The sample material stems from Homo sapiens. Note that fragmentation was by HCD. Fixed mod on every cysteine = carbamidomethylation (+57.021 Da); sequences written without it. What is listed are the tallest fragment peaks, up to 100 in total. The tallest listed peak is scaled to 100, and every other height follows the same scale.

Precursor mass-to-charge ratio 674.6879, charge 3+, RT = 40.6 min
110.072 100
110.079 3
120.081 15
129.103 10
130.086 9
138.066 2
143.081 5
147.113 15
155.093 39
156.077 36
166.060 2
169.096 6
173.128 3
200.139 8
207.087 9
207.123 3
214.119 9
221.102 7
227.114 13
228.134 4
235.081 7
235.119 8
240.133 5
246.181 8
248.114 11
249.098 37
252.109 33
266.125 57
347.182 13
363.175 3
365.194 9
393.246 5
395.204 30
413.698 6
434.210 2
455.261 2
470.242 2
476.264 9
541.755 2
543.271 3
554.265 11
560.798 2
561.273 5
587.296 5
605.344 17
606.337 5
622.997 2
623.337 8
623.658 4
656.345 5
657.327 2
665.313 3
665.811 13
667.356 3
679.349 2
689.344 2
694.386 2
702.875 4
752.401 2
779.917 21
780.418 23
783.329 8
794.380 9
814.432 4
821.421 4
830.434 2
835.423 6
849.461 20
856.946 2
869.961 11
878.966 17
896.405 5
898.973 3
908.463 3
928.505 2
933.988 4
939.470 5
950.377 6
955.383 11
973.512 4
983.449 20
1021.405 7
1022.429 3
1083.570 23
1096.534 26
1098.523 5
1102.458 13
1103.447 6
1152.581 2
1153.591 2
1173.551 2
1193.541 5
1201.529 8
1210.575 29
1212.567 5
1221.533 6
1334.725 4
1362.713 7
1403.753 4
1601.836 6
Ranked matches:
  HQPTPGAHLPHPFPLPAAH (confidence 0.99)
Calculated monoisotopic mass: 2021.0384 Da
Precursor mass error: +1.7 ppm
Matched intensity: 53%
Protein: Forkhead box protein D4 (FOXD4, Q12950)
Location: 203-221
Taxon: Homo sapiens
Observed mass: 2021.042 Da
Order taken from the database: H1-Q2, P10-H11, P14-L15, P16-A17
Fragment ions: 110.072 [immonium H]; 120.081 [immonium F]; 138.066 [y1-H2O]; 143.081 [int(AA)]; 156.077 [y1]; 169.096 [int(PA)]; 207.123 [int(PH-CO)]; 227.114 [y2]; 235.119 [int(PH)]; 240.133 [int(PAA)]; 248.114 [b2-H2O]; 249.098 [b2-NH3]; 266.125 [b2]; 363.175 [b3]; 395.204 [y4]; 413.698 [b8++]; 455.261 [int(PFPL)]; 470.242 [b9++]; 476.264 [int(PGAHL)]; 543.271 [b5-H2O]; 561.273 [b5]; 587.296 [b11++]; 605.344 [y6]; 667.356 [y12++]; 689.344 [b7]; 702.875 [y13++]; 752.401 [y7]; 779.917 [y15++]; 780.418 [y15++ isotope]; 814.432 [b15++]; 821.421 [y16-H2O++]; 830.434 [y16++]; 849.461 [y8]; 869.961 [y17-H2O++]; 878.966 [y17++]; 933.988 [b18++]; 939.470 [b9]; 1083.570 [y10]